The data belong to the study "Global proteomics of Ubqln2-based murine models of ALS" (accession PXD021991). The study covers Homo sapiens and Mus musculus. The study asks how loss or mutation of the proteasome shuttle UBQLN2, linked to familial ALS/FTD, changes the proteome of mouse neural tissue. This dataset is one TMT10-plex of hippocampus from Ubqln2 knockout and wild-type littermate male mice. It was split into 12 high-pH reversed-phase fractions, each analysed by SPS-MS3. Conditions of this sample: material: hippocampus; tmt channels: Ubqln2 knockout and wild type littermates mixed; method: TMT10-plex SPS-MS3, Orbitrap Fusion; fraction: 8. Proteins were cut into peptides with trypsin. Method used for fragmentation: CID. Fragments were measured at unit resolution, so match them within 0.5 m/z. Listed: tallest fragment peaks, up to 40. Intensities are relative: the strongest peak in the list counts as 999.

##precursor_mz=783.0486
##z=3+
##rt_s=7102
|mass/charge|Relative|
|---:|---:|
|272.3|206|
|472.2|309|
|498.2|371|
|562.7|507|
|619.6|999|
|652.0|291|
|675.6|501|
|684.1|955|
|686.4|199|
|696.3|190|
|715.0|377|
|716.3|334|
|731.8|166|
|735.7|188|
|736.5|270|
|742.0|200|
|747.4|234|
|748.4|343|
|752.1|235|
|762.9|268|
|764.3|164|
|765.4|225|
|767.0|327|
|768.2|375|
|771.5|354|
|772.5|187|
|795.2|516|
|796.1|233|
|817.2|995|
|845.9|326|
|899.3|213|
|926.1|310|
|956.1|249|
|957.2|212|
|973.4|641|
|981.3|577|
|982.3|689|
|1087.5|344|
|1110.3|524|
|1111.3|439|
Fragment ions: b2 = 472.2; b9²⁺ = 562.7; b10²⁺ = 619.6; b4 or b11²⁺ = 684.1; y11²⁺ = 696.3; y6 = 795.2; y6 13C = 796.1; b6 = 899.3; b7 = 956.1; b15²⁺ = 973.4; y7 = 981.3; y8 = 1110.3; y8 13C = 1111.3
Putative peptide: [TMT6plex]-QNPDNTGPALEWDNYDLR
Reliability: good, 90%
Modifications: a TMT 6/10/11-plex tag on the N-terminus
Precursor error: +6.8 ppm
Cleavages seen: 8 of 17
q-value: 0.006
From protein: E3 SUMO-protein ligase RanBP2 (Ranbp2, Q9ERU9)
Location: 2050-2067
Protein's organism: Mus musculus